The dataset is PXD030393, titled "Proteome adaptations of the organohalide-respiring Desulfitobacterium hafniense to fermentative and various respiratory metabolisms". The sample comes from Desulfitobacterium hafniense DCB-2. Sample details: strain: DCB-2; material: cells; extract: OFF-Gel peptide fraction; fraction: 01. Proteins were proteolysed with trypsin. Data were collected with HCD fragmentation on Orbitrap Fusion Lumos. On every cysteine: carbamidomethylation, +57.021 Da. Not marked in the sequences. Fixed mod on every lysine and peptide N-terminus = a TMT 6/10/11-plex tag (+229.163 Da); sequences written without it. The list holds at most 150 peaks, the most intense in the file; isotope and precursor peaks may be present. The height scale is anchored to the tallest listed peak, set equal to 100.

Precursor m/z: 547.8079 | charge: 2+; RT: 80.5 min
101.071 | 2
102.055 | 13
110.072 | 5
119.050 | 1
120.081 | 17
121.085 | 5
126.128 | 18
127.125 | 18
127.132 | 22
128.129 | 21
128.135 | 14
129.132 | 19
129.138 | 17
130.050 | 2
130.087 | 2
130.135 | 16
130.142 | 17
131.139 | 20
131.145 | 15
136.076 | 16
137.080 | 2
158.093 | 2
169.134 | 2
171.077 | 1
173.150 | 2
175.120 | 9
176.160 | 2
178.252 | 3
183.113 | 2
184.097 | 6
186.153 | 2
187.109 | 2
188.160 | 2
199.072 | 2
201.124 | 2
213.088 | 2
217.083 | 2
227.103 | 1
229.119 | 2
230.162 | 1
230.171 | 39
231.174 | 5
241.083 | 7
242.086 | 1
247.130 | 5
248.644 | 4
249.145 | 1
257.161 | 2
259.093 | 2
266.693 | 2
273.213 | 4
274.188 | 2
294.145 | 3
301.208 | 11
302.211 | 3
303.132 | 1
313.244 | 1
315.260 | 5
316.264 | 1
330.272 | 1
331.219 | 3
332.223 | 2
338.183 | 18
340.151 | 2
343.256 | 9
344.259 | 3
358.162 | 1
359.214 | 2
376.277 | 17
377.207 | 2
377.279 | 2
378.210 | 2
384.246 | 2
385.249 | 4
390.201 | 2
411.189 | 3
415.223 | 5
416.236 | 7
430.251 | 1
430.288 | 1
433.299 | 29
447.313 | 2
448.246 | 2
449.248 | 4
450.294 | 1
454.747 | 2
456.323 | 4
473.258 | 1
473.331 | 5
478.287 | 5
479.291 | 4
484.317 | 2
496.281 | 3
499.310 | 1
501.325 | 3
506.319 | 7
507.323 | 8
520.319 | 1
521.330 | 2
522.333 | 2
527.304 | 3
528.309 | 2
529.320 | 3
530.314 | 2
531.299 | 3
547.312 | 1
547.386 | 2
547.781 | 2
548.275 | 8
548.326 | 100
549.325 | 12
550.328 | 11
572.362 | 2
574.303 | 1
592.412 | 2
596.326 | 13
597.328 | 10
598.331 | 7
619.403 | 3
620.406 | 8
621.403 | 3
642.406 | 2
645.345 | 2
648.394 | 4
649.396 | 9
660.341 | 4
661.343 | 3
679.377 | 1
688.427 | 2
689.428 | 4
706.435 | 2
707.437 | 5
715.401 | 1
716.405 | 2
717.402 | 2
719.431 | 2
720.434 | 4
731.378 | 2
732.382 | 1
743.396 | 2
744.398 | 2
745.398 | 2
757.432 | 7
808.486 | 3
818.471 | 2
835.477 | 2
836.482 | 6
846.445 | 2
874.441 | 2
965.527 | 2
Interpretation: ADLLDYR (0.95)
Modifications: only the fixed ones
Monoisotopic mass: 1093.5971 Da
Matched intensity: 38%
Bonds covered: 6 of 6
Measured neutral mass: 1093.601 Da
Peaks accounted for:
| m/z | ion |
|---|---|
| 175.120 | y1 |
| 338.183 | y2 |
| 679.377 | y5 |
| 301.208 | b1 |
| 416.236 | b2 |
| 529.320 | b3 |
| 642.406 | b4 |
| 757.432 | b5 |
| 158.093 | y1-17 |
| 273.213 | a1 |
| 501.325 | a3 |
| 136.076 | imm(Y) |
| 230.171 | intact tag |
| 126.128 | reporter |
| 127.125 | reporter |
| 127.132 | reporter |
| 128.129 | reporter |
| 128.135 | reporter |
| 129.132 | reporter |
| 129.138 | reporter |
| 130.135 | reporter |
| 130.142 | reporter |
| 131.139 | reporter |
| 131.145 | reporter |
| 137.080 | imm(Y) M+1 |
| 231.174 | intact tag M+1 |
| 302.211 | b1 M+1 |